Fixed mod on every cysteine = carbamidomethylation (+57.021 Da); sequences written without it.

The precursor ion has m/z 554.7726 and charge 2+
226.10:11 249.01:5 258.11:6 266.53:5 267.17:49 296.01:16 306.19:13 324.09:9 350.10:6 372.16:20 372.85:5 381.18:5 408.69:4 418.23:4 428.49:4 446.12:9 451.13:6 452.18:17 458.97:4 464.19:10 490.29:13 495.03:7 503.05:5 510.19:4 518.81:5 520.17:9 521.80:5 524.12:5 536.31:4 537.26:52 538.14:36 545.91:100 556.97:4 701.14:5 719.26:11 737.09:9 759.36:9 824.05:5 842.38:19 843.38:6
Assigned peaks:
372.16: y3
759.36: y7
842.38: y8
490.29: y9^2
267.17: b2
350.10: b3
464.19: b4
258.11: y2-NH3
249.01: b2-H2O
446.12: b4-H2O
719.26: b7-H2O
545.91: parent-H2O^2
843.38: y8 iso1
Suggested sequence: EHT(-18.01)NVSSPQK (high)
Formula: C46H73N15O17; Precursor mass error: -0.2 ppm; Backbone bonds with an ion: 5 of 9; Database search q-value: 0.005; From protein: Small ribosomal subunit protein uS12 (rpsL, P21472); Organism: Bacillus subtilis; Observed mass: 1107.531 Da; Residues whose order the peaks leave open: V5-S7, P8-K10

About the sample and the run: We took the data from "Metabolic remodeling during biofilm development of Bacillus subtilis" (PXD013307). This sample is of Bacillus subtilis subsp. subtilis NCIB 3610 = ATCC 6051 = DSM 10 origin. Proteins were proteolysed with trypsin. Fragmentation used: HCD. Fragment m/z values are accurate only to about 0.5.